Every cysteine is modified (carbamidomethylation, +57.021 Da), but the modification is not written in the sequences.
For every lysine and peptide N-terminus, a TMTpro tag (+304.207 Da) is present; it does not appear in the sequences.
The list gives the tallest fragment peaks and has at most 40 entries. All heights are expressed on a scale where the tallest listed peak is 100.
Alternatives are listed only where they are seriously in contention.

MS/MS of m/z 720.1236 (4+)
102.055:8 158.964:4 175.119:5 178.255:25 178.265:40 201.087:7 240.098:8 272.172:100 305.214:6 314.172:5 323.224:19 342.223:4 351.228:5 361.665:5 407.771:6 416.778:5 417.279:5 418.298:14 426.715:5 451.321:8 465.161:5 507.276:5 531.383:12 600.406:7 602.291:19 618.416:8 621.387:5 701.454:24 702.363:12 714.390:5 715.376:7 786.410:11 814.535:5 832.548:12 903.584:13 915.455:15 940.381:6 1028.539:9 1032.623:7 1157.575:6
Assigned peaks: y1 +R at 175.119, y2 +P at 272.172, y5 +SQD at 602.291, y6 +L at 715.376, y7 +A at 786.410, y8 +E at 915.455, y9 +L at 1028.539, y10 +E at 1157.575, b1 +L at 418.298, b2 +L at 531.383, b3 +S at 618.416, b5 +TL at 832.548, b6 +A at 903.584, b7 +E at 1032.623, b3-H2O at 600.406, b4-H2O at 701.454, b5-H2O at 814.535, AE internal at 201.087, LAE internal at 314.172, immonium E at 102.055, cleaved tag at 305.214
Interpretation: LLSTLAEESSEQQELEALSQDPR
Reliability: confident, 99%
Modifications: only the fixed ones
Precursor error: +2.7 ppm
Explained intensity: 62%
Backbone bonds with an ion: 14 of 22
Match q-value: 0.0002
Protein: Nitric oxide synthase 3 (Nos3, P70313)

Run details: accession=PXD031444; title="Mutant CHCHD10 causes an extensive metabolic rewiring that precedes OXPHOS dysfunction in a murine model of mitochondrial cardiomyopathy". The sample was taken from Mus musculus. Sample details: material: heart. Protein cleavage by trypsin. Instrument and fragmentation method: Orbitrap Fusion Lumos, HCD.